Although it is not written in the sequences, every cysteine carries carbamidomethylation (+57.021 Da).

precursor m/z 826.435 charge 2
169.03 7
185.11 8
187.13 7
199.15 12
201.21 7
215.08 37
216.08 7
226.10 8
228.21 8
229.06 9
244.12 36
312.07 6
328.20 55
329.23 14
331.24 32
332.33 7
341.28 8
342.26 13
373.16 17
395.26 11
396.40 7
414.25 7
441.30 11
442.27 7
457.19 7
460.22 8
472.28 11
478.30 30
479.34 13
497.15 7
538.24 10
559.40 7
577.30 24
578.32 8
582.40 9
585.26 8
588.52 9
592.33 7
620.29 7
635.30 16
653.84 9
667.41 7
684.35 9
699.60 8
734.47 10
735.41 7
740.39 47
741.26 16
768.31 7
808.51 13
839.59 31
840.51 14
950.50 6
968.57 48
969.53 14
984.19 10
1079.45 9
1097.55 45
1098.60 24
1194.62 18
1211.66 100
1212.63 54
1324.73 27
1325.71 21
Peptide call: VDLLNEEVYVFSPK
Est. probability: 0.99
Elemental formula: C77H118N16O24 | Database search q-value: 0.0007 | Stretches of unproven order: V1-D2, P13-K14
Matched peaks:
169.03 7 = unknown
185.11 8 = unknown
187.13 7 = a2
199.15 12 = unknown
201.21 7 = unknown
215.08 37 = b2
216.08 7 = unknown
226.10 8 = y2-H2O
228.21 8 = unknown
229.06 9 = unknown
244.12 36 = y2
312.07 6 = unknown
328.20 55 = b3
329.23 14 = unknown
331.24 32 = y3
332.33 7 = unknown
341.28 8 = unknown
342.26 13 = unknown
373.16 17 = unknown
395.26 11 = unknown
396.40 7 = unknown
414.25 7 = unknown
441.30 11 = b4
442.27 7 = unknown
457.19 7 = unknown
460.22 8 = y4-H2O
472.28 11 = unknown
478.30 30 = y4
479.34 13 = y4 13C
497.15 7 = unknown
538.24 10 = b5-NH3
559.40 7 = y5-H2O
577.30 24 = y5
578.32 8 = y5 13C
582.40 9 = unknown
585.26 8 = unknown
588.52 9 = unknown
592.33 7 = unknown
620.29 7 = unknown
635.30 16 = unknown
653.84 9 = y11-H2O++
667.41 7 = b6-NH3
684.35 9 = b6
699.60 8 = unknown
734.47 10 = unknown
735.41 7 = unknown
740.39 47 = y6
741.26 16 = y6 13C
768.31 7 = unknown
808.51 13 = unknown
839.59 31 = y7
840.51 14 = y7 13C
950.50 6 = y8-H2O
968.57 48 = y8
969.53 14 = y8 13C
984.19 10 = unknown
1079.45 9 = unknown
1097.55 45 = y9
1098.60 24 = y9 13C
1194.62 18 = y10-NH3
1211.66 100 = y10
1212.63 54 = y10 13C
1324.73 27 = y11
1325.71 21 = y11 13C

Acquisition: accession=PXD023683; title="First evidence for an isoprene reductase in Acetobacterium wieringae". Experimental condition: organism: enrichment culture (Acetobacterium wieringae and Comamonas sp.); material: cells; medium: H2/bicarbonate minimal medium; treatment: isoprene; time: 10 days. Peptides were generated by digestion with trypsin. Acquisition details: instrument Orbitrap Fusion Lumos, fragmentation HCD. Fragment masses are of low resolution, good to about 0.5 m/z.